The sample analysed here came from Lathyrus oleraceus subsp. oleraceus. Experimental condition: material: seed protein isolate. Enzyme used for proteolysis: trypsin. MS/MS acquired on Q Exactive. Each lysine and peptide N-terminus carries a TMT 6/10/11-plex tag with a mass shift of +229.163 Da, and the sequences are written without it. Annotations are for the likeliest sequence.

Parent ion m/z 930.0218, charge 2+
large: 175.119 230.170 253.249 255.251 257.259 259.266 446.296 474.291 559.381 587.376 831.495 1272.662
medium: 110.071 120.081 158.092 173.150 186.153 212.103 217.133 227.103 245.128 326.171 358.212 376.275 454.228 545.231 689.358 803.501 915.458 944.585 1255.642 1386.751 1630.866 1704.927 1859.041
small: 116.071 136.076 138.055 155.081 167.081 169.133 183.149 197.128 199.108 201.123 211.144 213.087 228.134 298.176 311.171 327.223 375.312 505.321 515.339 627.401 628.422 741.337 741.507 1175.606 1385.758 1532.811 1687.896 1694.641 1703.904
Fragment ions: 175.119 (y1), 689.358 (y6), 915.458 (y8), 1175.606 (y10), 1272.662 (y11), 1532.811 (y13), 327.223 (b1), 474.291 (b2), 587.376 (b3), 831.495 (b5), 944.585 (b6), 158.092 (y1-NH3), 1255.642 (y11-NH3), 446.296 (a2), 559.381 (a3), 803.501 (a5), 183.149 (internal LP-CO), 199.108 (internal PE-CO), 211.144 (internal LP), 217.133 (internal PF-CO), 227.103 (internal PE), 228.134 (internal VQ), 245.128 (internal PF), 326.171 (internal PEV), 358.212 (internal FLP), 454.228 (internal PEVQ), 120.081 (F immonium), 230.170 (whole tag)
What it could be: {"PFLPFLPEVQTADR": "99%"}
Elemental formula: C85[13C]4H136N19[15N]O23
Calculated monoisotopic mass: 1858.0192 Da
Precursor mass error: +5.3 ppm
Share of listed intensity explained: 59%
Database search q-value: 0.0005
Observed mass: 1858.029 Da
Order not shown by the fragments: P7-E8, V9-D13